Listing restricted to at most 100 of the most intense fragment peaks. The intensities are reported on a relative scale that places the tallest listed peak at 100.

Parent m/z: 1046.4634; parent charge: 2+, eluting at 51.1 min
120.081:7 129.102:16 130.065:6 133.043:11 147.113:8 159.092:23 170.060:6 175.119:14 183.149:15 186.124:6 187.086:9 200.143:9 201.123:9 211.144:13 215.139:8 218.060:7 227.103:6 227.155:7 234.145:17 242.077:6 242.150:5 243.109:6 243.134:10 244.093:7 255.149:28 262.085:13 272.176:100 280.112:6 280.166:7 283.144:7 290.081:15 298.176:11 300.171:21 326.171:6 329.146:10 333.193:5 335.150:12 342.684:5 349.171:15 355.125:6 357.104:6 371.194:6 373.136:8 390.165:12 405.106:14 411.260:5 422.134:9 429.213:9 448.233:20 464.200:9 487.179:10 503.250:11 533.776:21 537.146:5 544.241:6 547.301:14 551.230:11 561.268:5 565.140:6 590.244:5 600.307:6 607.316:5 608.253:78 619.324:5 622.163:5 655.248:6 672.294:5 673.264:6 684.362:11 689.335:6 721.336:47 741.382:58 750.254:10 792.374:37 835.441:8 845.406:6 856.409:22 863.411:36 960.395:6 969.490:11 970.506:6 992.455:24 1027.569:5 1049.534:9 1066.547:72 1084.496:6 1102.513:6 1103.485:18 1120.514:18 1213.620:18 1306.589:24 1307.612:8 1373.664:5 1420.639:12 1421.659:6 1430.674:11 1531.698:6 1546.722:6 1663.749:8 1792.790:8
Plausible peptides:
1. WIEDQNWQEAALGSDDSK, 0.99
Calculated mass: 2090.9181 Da
Matched intensity: 46%
Bond coverage: 16 of 17
Protein's organism: Homo sapiens
Order taken from the database: W1-I2
Peak annotations: y1-H2O (129.102), y1 (147.113), imm W (159.092), int. IE-CO (215.139), y2 (234.145), int. ALG (242.150), int. QN (243.109), int. IE (243.134), int. DQ (244.093), a2 (272.176), b2 (300.171), int. QEA (329.146), y3 (349.171), int. EDQ-H2O (355.125), int. EDQ (373.136), b3 (429.213), y4 (464.200), int. EDQN (487.179), b4 (544.241), y5 (551.230), y6-H2O (590.244), y6 (608.253), b5 (672.294), y7 (721.336), y8 (792.374), y9-H2O (845.406), y9 (863.411), y10 (992.455), y11-H2O (1102.513), y11-NH3 (1103.485), y11 (1120.514), y12 (1306.589), y13 (1420.639)

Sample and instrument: The specimen is from Homo sapiens. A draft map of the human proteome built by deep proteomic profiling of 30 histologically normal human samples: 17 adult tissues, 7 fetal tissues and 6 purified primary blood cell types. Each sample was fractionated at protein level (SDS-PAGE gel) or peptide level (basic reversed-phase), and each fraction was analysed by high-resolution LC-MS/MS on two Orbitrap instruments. Sample details: clinical group: histologically normal; time: adult; material: monocytes; extract: basic reversed-phase peptide fractionation; method: basic reversed-phase fractionation, LTQ Orbitrap Elite; fraction: 02. Method used for fragmentation: HCD.